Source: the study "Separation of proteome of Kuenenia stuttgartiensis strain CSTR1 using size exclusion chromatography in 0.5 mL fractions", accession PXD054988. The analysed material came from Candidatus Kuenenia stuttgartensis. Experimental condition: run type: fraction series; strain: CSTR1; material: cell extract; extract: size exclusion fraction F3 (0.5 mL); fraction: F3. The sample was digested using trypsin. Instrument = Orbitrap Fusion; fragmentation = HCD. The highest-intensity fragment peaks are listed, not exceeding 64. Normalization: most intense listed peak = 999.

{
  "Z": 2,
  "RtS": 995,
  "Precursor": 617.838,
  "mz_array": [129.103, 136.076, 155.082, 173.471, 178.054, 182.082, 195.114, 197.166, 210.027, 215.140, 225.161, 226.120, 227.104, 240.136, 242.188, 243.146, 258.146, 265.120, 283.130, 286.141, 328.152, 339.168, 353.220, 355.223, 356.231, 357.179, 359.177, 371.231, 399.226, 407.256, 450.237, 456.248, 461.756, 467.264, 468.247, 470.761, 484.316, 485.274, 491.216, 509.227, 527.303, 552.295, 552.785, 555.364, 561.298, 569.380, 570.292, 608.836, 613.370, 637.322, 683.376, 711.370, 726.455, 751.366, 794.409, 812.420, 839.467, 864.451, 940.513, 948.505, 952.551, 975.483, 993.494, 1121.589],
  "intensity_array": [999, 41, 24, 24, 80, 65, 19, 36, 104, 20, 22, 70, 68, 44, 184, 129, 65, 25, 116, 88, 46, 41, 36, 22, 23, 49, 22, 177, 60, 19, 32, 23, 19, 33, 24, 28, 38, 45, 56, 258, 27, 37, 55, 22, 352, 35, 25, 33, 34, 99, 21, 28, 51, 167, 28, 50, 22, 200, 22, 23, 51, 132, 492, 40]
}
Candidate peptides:
  IKEINKPETY (99%)
Modifications: none
Elemental formula: C56H91N13O18
Theoretical neutral mass: 1233.6605 Da
Explained intensity: 62%
Bonds covered: 8 of 9
Organism: Kuenenia stuttgartiensis
Measured neutral mass: 1233.661 Da
Residues whose order the peaks leave open: P7-E8
Assignments: {"136.076": "imm. Y", "182.082": "y1", "225.161": "b2-NH3", "227.104": "int. PE", "240.136": "int. KE-H2O", "242.188": "b2", "243.146": "int. NK", "258.146": "int. KE", "265.120": "y2-H2O", "283.130": "y2", "328.152": "int. PET", "339.168": "int. EIN-H2O", "353.220": "b3-H2O", "356.231": "int. INK", "357.179": "int. EIN", "371.231": "b3", "456.248": "int. KPET", "484.316": "b4", "485.274": "int. KEIN", "491.216": "y4-H2O", "509.227": "y4", "527.303": "b9++", "552.295": "y9-H2O++", "552.785": "y9-NH3++", "561.298": "y9++", "608.836": "prec-H2O++", "637.322": "y5", "726.455": "b6", "751.366": "y6", "864.451": "y7", "952.551": "b8", "975.483": "y8-H2O", "993.494": "y8", "1121.589": "y9"}